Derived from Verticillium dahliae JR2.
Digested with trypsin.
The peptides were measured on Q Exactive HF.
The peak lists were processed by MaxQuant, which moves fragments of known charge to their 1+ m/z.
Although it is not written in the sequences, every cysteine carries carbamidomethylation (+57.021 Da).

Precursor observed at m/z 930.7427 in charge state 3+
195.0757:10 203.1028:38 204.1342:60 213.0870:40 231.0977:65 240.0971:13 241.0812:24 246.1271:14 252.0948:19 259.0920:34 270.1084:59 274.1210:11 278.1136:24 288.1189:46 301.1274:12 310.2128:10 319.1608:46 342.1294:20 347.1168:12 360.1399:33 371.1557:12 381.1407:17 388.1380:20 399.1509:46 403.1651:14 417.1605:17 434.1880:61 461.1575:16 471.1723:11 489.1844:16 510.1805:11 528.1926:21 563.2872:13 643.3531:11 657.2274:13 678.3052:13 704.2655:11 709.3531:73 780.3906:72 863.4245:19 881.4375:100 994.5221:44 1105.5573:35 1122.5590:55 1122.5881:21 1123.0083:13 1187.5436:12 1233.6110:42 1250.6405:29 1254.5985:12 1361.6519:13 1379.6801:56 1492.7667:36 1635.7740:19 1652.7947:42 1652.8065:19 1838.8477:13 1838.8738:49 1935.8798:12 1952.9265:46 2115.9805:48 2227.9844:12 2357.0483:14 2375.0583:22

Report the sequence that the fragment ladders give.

For the precursor at m/z 930.7427 in charge state 3+, the neutral mass is 2789.206 Da.

y ladder, read from the C-terminal end, beginning with water plus a proton (19.018):
y2 204.1342: +185.1164 = a gap, perhaps G + K
y3 319.1608: +115.0266 = D
y4 434.1880: +115.0272 = D
y6 709.3531: +275.1651 = a gap, perhaps F + K
y7 780.3906: +71.0375 = A
y8 881.4375: +101.0469 = T
y9 994.5221: +113.0846 = L/I
y10 1122.5881: +128.0660 = Q
y11 1250.6405: +128.0524 = Q
y12 1379.6801: +129.0396 = E
y13 1492.7667: +113.0866 = L/I
y14 1652.7947: +160.0280 = C(+57.02)
y15 1838.8738: +186.0791 = W
y16 1952.9265: +114.0527 = N
y17 2115.9805: +163.0540 = Y
Remainder from the last y ion to MH+: 674.23 = residues left unassigned

b series read N-terminus first; origin at a proton (1.007):
b(n) 288.1189: +287.1116 = a gap, perhaps T + W
b(n) 417.1605: +129.0416 = E
b(n) 2357.0483: +1939.8878 = residues left unassigned

Across the two ladders, b 417.1605 to the complement of y 2115.9805: 258.08 = tentatively E + E

Together the steps give [287.1116 Da]E[258.08 Da]YNWCLEQQLTA[275.1651 Da]DD[185.1164 Da], with each open stretch written as its mass. L is written for L/I.

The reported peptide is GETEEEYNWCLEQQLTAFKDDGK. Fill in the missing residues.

- GET: calculated 287.112, observed 287.1116
- EE: calculated 258.085, observed 258.08
- FK: calculated 275.163, observed 275.1651
- GK: calculated 185.116, observed 185.1164
Total: 2789.213 Da calculated, 2789.206 Da from the precursor.

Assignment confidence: 99%
Peak assignments: 204.1342: y2 | 319.1608: y3 | 434.1880: y4 | 709.3531: y6 | 780.3906: y7 | 881.4375: y8 | 994.5221: y9 | 1122.5881: y10 | 1250.6405: y11 | 1379.6801: y12 | 1492.7667: y13 | 1652.7947: y14 | 1838.8738: y15 | 1952.9265: y16 | 2115.9805: y17 | 1123.0083: y18 2+ | 1187.5436: y19 2+ | 288.1189: b3 | 417.1605: b4 | 2357.0483: b19 | 863.4245: y8-H2O | 1105.5573: y10-NH3 | 1233.6110: y11-NH3 | 1635.7740: y14-NH3 | 1935.8798: y16-NH3 | 2227.9844: y18-NH3 | 270.1084: b3-H2O | 399.1509: b4-H2O | 528.1926: b5-H2O | 203.1028: internal ET-CO | 213.0870: internal ET-H2O | 231.0977: internal ET | 241.0812: internal EE-H2O | 246.1271: internal CL-CO | 259.0920: internal EE | 274.1210: internal CL | 278.1136: internal YN | 301.1274: internal NW | 342.1294: internal ETE-H2O | 347.1168: internal WC | 360.1399: internal ETE | 388.1380: internal EEE | 403.1651: internal CLE | 461.1575: internal NWC | 489.1844: internal ETEE